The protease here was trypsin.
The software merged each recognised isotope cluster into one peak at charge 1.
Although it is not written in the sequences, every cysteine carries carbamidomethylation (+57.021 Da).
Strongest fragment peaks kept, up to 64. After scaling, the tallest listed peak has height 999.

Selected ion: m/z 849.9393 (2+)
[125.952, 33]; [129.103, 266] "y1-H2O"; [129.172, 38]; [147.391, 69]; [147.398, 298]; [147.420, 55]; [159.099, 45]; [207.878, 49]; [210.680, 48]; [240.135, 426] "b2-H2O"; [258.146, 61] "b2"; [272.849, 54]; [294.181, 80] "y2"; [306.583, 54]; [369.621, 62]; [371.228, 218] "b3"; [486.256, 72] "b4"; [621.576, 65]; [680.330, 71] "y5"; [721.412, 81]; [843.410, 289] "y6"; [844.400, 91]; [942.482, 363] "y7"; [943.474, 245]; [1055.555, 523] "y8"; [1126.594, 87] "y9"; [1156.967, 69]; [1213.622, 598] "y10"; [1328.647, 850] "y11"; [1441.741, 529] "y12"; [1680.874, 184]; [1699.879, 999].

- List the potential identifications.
  * EKLDSAIVYDRDFK, probability 0.99

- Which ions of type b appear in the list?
  b2, b3 and b4.

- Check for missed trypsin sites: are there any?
  2: after K2 and R11.

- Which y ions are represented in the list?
  y2, y5, y6, y7, y8, y9, y10, y11 and y12.